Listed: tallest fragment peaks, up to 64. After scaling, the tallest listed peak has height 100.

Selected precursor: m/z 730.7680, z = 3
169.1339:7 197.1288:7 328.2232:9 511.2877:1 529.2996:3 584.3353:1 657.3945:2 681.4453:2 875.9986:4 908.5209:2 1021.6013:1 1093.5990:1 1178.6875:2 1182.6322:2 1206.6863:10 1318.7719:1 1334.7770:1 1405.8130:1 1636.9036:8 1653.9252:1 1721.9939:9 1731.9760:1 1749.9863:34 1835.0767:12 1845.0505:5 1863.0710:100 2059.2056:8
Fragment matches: {"int PV-CO": 169.1339, "int PV": 197.1288, "y3": 328.2232, "b5-H2O": 511.2877, "b5": 529.2996, "b6": 657.3945, "b11": 1182.6322, "b15": 1636.9036, "a16": 1721.9939, "b16-H2O": 1731.9760, "b16": 1749.9863, "a17": 1835.0767, "b17-H2O": 1845.0505, "b17": 1863.0710, "b19": 2059.2056}
Best match: LSEKAKPALEDLRQGLLPVL
How sure: 0.90
Calculated mass: 2189.2784 Da; Error: +1.7 ppm; Explained intensity: 88%; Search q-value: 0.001; Species: Homo sapiens; Order not shown by the fragments: L1-A5, P7-D11, L12-G15, P18-V19

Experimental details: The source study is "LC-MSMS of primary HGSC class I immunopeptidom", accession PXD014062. Species sampled: Homo sapiens. No protease step here; the peptides were measured undigested. What were the spectra measured on? Q Exactive HF.